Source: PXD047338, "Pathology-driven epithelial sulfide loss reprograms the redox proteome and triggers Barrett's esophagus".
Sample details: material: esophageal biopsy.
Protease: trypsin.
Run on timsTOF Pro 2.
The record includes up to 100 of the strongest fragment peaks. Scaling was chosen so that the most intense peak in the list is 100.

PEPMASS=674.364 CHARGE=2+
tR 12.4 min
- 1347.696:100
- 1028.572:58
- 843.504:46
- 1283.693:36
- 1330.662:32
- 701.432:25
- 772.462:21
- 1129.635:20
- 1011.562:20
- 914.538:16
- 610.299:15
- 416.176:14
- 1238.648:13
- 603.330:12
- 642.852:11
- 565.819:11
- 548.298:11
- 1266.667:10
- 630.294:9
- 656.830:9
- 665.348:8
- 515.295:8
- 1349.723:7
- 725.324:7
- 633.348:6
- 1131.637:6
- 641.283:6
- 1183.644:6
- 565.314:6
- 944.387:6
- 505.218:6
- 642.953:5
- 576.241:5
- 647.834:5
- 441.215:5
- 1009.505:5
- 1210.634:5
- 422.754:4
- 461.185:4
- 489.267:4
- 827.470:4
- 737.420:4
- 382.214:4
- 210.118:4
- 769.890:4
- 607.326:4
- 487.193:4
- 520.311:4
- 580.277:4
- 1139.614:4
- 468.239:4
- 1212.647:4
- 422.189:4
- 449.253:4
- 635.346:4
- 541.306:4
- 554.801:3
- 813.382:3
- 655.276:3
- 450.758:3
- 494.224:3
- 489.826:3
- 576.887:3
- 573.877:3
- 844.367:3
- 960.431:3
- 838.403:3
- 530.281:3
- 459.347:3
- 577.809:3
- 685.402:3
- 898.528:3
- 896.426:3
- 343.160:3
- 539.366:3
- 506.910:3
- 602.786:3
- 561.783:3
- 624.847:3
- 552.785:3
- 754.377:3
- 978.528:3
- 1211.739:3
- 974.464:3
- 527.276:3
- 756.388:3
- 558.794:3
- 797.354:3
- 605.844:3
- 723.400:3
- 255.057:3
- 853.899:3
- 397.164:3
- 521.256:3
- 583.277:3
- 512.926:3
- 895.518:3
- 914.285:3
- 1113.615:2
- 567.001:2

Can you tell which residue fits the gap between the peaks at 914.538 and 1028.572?
Difference 114.034, in line with asparagine (N) (residue mass 114.043).

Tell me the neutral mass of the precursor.
The m/z less the proton mass (1.00728), all multiplied by 2, is 1346.713 Da.

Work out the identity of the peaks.
701.432 y6, 772.462 y7 +A, 843.504 y8 +A, 914.538 y9 +A, 1028.572 y10 +N, 1129.635 y11 +T, 565.314 y11++, 576.241 b6, 960.431 b10, 449.253 y9-NH3++, 1011.562 y10-NH3, 1183.644 y12-NH3, 487.193 b5-H2O, 583.277 b7-CH4SO, 1009.505 b11-CH4SO, 665.348 parent-H2O++, 1347.696 parent

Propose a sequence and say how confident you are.
M[Oxidation]ATNAAAQNAIKK (highly likely, 90%)

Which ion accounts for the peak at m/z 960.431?
Assignment for m/z 960.431: b10, i.e. the first 10 residues (MATNAAAQNA), charge 1+.